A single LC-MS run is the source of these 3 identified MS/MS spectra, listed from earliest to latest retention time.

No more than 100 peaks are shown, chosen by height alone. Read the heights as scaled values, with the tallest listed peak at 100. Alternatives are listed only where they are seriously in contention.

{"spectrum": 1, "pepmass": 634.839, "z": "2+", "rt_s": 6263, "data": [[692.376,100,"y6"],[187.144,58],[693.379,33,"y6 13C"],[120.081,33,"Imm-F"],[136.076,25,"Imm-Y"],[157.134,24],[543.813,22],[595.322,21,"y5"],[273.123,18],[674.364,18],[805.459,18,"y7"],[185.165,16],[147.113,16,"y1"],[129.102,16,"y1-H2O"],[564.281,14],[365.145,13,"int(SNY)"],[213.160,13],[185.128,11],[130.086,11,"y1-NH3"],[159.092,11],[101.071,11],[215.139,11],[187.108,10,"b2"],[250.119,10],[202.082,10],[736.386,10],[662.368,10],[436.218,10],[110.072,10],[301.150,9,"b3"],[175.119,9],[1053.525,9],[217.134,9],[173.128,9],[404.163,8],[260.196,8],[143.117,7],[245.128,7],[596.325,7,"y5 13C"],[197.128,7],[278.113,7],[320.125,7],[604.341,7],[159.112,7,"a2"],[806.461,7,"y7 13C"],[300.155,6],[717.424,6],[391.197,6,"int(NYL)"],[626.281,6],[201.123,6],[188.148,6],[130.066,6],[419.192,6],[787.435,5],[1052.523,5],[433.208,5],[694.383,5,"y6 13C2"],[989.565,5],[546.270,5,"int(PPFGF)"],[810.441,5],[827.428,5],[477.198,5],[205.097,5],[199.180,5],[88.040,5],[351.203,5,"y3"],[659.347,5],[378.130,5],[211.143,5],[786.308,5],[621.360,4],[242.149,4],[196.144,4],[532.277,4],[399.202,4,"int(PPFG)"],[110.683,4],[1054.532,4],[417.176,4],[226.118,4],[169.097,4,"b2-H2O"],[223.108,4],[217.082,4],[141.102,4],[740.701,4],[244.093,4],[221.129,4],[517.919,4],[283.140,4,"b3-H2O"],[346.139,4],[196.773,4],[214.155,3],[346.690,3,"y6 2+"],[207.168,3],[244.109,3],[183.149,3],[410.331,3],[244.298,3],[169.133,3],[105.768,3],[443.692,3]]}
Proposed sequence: VSNYLPPFGFK, confident
Chemical formula: C63H89N13O15; Intensity explained: 38%; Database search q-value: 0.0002; Species: Dicentrarchus labrax; Neutral mass: 1267.663 Da; Residues the ladder does not order: V1-S2, P7-F8, G9-F10

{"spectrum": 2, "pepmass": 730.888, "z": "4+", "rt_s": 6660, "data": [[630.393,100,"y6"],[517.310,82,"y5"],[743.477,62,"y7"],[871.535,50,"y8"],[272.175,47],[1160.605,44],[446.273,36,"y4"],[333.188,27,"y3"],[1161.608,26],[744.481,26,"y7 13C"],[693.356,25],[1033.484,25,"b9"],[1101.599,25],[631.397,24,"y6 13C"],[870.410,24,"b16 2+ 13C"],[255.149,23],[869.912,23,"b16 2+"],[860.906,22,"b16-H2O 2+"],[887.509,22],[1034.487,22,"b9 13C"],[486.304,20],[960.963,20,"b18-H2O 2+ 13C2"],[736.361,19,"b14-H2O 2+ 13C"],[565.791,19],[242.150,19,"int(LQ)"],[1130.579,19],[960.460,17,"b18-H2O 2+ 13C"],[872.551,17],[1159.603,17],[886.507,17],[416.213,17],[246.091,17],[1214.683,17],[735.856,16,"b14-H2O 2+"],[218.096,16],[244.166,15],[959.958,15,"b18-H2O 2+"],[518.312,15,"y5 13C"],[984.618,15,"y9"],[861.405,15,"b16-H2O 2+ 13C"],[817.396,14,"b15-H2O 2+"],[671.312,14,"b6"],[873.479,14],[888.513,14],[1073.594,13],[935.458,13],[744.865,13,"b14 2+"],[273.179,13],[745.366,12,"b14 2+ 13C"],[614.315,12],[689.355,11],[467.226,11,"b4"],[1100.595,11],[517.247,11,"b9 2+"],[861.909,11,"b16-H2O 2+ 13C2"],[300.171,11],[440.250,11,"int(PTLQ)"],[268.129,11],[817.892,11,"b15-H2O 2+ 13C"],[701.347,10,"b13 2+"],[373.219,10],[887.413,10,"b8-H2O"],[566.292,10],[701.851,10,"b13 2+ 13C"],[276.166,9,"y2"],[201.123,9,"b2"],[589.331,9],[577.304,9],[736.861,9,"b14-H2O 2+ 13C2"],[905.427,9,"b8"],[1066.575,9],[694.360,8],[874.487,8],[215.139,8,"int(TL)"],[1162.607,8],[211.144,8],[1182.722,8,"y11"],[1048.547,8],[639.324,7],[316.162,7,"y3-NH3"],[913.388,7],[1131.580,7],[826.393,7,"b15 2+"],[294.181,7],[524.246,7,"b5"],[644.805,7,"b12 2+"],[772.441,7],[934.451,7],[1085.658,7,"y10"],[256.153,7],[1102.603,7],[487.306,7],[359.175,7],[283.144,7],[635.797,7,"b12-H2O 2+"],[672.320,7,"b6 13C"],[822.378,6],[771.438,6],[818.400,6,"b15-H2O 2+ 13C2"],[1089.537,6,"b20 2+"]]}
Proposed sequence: TVEHGFPHQPSALSYSPTLQLLAIGTR, confident
Chemical formula: C132H206N36O39; Intensity explained: 57%; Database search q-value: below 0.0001; Species: Dicentrarchus labrax; Neutral mass: 2919.523 Da; Residues the ladder does not order: T1-V2, E3-H4, P7-H8, P10-A12, T26-R27
Further peaks fit a co-eluting peptide: NMIDLTAVDIPTR (2+), giving 246.091 -> b2, 359.175 -> b3, 373.219 -> y3, 486.304 -> y4, 771.438 -> y7, 1100.595 -> y10

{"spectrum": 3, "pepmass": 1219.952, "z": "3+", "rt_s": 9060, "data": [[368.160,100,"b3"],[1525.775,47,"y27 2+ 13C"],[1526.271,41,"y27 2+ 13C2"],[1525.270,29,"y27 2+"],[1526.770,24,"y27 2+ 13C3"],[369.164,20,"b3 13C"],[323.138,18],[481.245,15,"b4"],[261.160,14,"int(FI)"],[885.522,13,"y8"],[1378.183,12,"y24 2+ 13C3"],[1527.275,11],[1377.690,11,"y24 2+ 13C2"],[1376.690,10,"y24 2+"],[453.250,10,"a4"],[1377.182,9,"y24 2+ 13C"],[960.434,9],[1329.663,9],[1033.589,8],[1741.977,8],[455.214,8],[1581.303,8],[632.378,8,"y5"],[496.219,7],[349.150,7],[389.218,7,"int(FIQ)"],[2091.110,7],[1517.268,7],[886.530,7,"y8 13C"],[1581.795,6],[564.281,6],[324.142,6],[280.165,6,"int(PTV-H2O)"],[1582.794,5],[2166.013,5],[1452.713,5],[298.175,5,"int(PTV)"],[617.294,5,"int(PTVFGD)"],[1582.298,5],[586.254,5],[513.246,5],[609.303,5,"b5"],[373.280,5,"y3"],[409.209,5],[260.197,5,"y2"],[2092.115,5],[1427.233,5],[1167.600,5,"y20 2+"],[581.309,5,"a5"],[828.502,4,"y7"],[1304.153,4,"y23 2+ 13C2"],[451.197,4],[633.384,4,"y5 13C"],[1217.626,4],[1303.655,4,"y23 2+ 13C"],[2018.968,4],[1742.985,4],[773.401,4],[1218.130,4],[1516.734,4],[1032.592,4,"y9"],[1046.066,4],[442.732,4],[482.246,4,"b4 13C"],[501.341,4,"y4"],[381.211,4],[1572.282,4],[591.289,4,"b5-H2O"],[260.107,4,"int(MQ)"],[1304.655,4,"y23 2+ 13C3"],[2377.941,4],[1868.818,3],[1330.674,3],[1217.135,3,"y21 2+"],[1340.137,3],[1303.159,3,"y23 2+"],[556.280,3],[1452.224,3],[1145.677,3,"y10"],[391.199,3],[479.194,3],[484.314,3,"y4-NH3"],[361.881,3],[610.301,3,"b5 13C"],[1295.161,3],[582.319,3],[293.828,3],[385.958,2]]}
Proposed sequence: GYFIQPTVFGDVEDNMTIAREEIFGPVMQILK, fairly confident
Chemical formula: C167H257N39O49S2; Intensity explained: 65%; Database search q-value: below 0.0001; Species: Dicentrarchus labrax; Neutral mass: 3656.834 Da; Residues the ladder does not order: G1-F3, P6-V8, G10-D11, E13-E22, P26-V27, L31-K32

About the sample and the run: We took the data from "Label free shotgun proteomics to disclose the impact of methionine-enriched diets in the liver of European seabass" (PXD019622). The sample was sourced from Dicentrarchus labrax. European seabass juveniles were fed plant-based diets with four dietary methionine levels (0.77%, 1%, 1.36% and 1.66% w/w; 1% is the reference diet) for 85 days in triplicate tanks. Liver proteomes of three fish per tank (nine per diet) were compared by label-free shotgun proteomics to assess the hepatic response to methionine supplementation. Sample details: material: liver; time: 85 days of feeding. The protease here was trypsin. Measurements were performed with Q Exactive as the instrument.